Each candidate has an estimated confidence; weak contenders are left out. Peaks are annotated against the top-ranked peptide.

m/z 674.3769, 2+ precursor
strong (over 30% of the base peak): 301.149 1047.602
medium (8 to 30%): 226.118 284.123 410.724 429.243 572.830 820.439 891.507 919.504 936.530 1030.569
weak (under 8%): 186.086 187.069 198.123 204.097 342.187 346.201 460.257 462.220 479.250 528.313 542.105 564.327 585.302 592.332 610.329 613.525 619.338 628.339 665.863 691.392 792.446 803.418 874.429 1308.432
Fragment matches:
* 204.097 = y2 +QG
* 301.149 = y3 +P
* 429.243 = y4 +K
* 528.313 = y5 +V
* 342.187 = b3 +RGQ
* 479.250 = b4 +H
* 592.332 = b5 +I
* 691.392 = b6 +V
* 346.201 = b6(2+)
* 820.439 = b7 +E
* 410.724 = b7(2+)
* 919.504 = b8 +V
* 460.257 = b8(2+)
* 1047.602 = b9 +K
* 572.830 = b10(2+) +P
* 186.086 = y2-H2O
* 187.069 = y2-NH3
* 284.123 = y3-NH3
* 462.220 = b4-NH3
* 803.418 = b7-NH3
* 1030.569 = b9-NH3
* 792.446 = a7
* 891.507 = a8
* 665.863 = prec-NH3(2+)
* 198.123 = int(PQ-CO)
* 226.118 = int(PQ)
Shortlist:
1. RGQHIVEVKPQG: near certain, 99%
Modified residues: none; Formula: C58H98N20O17; Monoisotopic mass: 1346.7419 Da; Mass error: -2.0 ppm; Intensity explained: 90%; Bond coverage: 8 of 11; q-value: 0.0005; Neutral mass: 1346.739 Da; Termini: one end was not made by the enzyme

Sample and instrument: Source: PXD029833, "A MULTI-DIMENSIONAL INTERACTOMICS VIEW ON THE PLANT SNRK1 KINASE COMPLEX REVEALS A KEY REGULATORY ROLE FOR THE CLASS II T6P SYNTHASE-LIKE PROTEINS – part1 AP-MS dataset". Source species: Arabidopsis thaliana. Protein cleavage by trypsin.